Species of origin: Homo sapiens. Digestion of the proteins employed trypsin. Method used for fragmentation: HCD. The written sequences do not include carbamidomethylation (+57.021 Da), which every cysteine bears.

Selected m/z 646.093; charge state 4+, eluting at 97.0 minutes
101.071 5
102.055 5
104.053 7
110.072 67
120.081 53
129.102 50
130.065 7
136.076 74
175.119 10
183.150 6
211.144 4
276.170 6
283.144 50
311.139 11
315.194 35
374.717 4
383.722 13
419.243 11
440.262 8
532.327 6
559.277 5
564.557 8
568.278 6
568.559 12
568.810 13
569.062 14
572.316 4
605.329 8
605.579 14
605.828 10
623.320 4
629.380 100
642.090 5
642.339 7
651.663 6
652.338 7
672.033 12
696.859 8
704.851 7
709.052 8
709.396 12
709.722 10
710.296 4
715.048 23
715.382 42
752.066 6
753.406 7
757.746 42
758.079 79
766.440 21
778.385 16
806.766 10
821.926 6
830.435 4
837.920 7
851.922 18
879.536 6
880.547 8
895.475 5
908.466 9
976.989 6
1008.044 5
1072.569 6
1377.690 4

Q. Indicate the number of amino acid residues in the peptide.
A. Peptide length = 20 residues.

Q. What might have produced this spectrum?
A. YFKEALDRWAQFFIHPLMIR
P(correct): 99%
Alternative assignments: none found

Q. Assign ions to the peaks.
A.
mz,ion
101.07,imm Q
102.06,imm E
104.05,imm M
110.07,imm H
120.08,imm F
136.08,imm Y
175.12,y1
183.15,internal PL-CO
211.14,internal PL
276.17,internal FK
283.14,a2
311.14,b2
315.19,y5^2+
383.72,y6^2+
419.24,y3
440.26,y7^2+
532.33,y4
568.28,b4
568.56,y18^4+
568.81,y18^4+ isotope
569.06,y18^4+ 2nd isotope
572.32,y13^3+
605.33,y19^4+
605.58,y19^4+ isotope
605.83,y19^4+ 2nd isotope
629.38,y5
651.66,b15^3+
672.03,y16^3+
704.85,b11^2+
715.05,y17^3+
715.38,y17^3+ isotope
757.75,y18^3+
758.08,y18^3+ isotope
766.44,y6
778.39,b12^2+
806.77,y19^3+
851.92,b13^2+
908.47,b14^2+
976.99,b15^2+